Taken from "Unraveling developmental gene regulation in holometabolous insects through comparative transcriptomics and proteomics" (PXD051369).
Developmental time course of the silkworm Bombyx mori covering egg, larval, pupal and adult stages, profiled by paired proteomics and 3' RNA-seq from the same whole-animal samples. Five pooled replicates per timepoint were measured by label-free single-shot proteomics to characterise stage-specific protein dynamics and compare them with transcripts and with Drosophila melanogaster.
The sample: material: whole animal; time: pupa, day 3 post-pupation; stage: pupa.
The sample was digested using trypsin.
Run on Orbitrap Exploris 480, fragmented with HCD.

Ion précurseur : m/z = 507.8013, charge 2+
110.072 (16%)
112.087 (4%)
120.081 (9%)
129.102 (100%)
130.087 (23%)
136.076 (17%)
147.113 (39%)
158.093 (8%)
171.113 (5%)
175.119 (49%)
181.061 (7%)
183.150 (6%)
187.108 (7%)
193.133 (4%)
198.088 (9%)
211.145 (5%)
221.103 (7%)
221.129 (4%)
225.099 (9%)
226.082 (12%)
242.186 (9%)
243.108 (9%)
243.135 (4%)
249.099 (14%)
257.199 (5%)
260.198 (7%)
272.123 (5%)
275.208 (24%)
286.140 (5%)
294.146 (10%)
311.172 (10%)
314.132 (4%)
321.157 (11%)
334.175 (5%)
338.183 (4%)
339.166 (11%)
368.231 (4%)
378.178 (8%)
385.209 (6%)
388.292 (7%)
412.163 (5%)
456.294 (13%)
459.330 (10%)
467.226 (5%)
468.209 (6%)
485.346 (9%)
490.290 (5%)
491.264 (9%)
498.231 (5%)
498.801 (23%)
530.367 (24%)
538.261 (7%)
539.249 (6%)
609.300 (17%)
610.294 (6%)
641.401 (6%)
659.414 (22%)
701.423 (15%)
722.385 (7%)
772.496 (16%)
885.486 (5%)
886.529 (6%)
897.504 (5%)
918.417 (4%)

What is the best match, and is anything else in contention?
{"QNLEAALKK": "very high"}

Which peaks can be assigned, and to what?
129.102	y1-H2O+
130.087	y1-NH3+
147.113	y1+
225.099	b2-H2O+
226.082	b2-NH3+
242.186	internal-LK
243.108	b2+
243.135	internal-LE
257.199	y2-H2O+
272.123	internal-EAA
275.208	y2+
338.183	b3-H2O+
339.166	b3-NH3+
385.209	internal-LEAA
388.292	y3+
459.330	y4+
467.226	b4-H2O+
468.209	b4-NH3+
498.801	p-H2O++
530.367	y5+
538.261	b5-H2O+
539.249	b5-NH3+
609.300	b6-H2O+
641.401	y6-H2O+
659.414	y6+
722.385	b7-H2O+
772.496	y7+
886.529	y8+